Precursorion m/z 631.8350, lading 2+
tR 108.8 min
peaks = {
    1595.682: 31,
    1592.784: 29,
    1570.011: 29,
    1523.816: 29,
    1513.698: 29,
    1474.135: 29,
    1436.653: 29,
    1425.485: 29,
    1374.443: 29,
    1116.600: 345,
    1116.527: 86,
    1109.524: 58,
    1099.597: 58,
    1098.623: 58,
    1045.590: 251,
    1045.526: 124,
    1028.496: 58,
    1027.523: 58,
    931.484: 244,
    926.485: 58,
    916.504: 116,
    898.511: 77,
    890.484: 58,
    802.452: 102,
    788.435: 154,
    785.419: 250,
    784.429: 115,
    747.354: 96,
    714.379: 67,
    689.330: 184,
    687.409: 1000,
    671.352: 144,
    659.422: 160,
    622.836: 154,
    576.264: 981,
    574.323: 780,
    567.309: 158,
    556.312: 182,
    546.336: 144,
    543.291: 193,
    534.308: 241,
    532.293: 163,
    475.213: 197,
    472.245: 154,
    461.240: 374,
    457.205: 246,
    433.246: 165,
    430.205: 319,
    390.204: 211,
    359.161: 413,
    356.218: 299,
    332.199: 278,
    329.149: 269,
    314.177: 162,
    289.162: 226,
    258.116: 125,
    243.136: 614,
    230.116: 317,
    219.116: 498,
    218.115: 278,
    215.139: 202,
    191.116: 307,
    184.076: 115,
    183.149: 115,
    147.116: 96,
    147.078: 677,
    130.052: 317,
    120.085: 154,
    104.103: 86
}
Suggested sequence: AFIELLTQEAQ (99%)
PTMs: none; Molecular formula: C57H91N13O19; Error: +0.0 ppm; Share of listed intensity explained: 67%; Backbone bonds with an ion: 9 of 10; Order taken from the database: A1-F2
Interpreted peaks: 130.052 -> y1-NH3; 147.078 -> y1; 191.116 -> a2; 215.139 -> int. LT; 218.115 -> y2; 219.116 -> b2; 230.116 -> int. TQ; 243.136 -> int. IE; 329.149 -> y3-H2O; 332.199 -> b3; 356.218 -> int. IEL; 390.204 -> int. FIE; 433.246 -> a4; 457.205 -> y4-H2O; 461.240 -> b4; 472.245 -> int. LTQE; 475.213 -> y4; 556.312 -> b5-H2O; 574.323 -> b5; 576.264 -> y5; 622.836 -> p-H2O^2+; 687.409 -> b6; 784.429 -> y7-H2O; 785.419 -> y7-NH3; 898.511 -> b8-H2O; 916.504 -> b8; 931.484 -> y8; 1027.523 -> y9-NH3; 1116.600 -> b10

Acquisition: For digestion, trypsin was used. Data acquired on TripleTOF 5600.